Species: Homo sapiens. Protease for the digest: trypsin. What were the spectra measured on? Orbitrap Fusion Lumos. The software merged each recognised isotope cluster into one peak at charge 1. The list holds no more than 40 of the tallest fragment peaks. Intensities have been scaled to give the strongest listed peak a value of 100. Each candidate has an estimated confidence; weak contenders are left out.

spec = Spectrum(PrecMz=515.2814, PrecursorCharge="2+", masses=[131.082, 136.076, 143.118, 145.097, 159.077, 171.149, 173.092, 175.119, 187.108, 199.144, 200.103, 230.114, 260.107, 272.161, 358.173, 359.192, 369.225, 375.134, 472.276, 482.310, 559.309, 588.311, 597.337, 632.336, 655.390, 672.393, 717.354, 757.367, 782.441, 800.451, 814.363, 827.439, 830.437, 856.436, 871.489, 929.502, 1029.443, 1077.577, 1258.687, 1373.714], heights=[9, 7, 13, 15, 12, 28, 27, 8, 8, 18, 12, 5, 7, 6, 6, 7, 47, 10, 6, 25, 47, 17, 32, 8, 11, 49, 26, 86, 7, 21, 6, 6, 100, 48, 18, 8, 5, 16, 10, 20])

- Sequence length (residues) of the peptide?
  It contains 10 residues.

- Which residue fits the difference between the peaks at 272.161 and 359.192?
  The match is serine (S): gap 87.031, residue mass 87.032.

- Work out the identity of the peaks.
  [(272.161, "y2 +SR(+10)"), (359.192, "y3 +S"), (472.276, "y4 +L"), (559.309, "y5 +S"), (672.393, "y6 +L"), (800.451, "y7 +Q"), (871.489, "y8 +A"), (159.077, "b2 +SA"), (230.114, "b3 +A"), (358.173, "b4 +Q"), (782.441, "y7-18"), (131.082, "a2")]

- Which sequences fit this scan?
  1. SAAQLSLSSR(+10), 0.99

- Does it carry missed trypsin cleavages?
  None present.

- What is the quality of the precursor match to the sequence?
  Calc. m/z 515.2818, error -0.7 ppm.